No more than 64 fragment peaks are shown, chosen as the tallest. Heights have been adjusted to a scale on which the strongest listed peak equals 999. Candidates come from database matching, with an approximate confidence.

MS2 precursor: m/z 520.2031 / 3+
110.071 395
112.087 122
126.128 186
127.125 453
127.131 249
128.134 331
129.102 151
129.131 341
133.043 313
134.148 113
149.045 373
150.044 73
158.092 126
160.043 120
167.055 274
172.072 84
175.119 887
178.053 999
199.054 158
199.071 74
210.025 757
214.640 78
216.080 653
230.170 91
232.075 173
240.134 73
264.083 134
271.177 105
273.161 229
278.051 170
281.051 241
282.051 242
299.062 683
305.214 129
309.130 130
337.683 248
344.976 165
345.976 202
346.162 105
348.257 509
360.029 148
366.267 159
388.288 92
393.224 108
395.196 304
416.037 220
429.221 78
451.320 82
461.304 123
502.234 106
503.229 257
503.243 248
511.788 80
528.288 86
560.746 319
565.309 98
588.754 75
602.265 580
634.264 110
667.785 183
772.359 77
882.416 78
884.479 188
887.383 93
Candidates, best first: {"C[Carbamidomethyl]MM[Oxidation]DTDDEVRDR": "95%"}
Mass error: +1.1 ppm | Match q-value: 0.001 | Protein match: Coatomer subunit gamma-2 (Copg2, Q9QXK3) | Protein's organism: Mus musculus | Neutral mass: 1557.587 Da | Residues whose order the peaks leave open: C1-M2, T5-D6, V9-D11
Annotation: 175.12: y1 | 602.27: y10-CH4SO 2+ | 560.75: y9 2+ | 133.04: a1 | 395.20: y6 2+ | 503.23: y8 2+ | 337.68: y5 2+ | 273.16: y4 2+ | 264.08: a2 | 158.09: y1-NH3 | 112.09: imm. R-NH3 | 634.26: y10 2+ | 887.38: y7-NH3 | 528.29: y4-NH3 | 429.22: y3-NH3 | 772.36: y6-NH3

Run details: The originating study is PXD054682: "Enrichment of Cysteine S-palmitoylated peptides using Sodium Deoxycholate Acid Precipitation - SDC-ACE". Organisms in this study: Acyrthosiphon pisum and Mus musculus. Conditions of this sample: material: tissue membrane protein fraction (pooled TMT mix of six tissues); tmt channels: kidney, heart, brain, liver, brown adipose tissue, white adipose tissue (2 replicates each), tissue mixture; extract: SDC-ACE enriched de-palmitoylated peptides; method: TMTpro labelling, high pH RP fractionation, Orbitrap Exploris 480, HCD; fraction: high pH fraction 02. For digestion, trypsin was used. The experiment used HCD for fragmentation.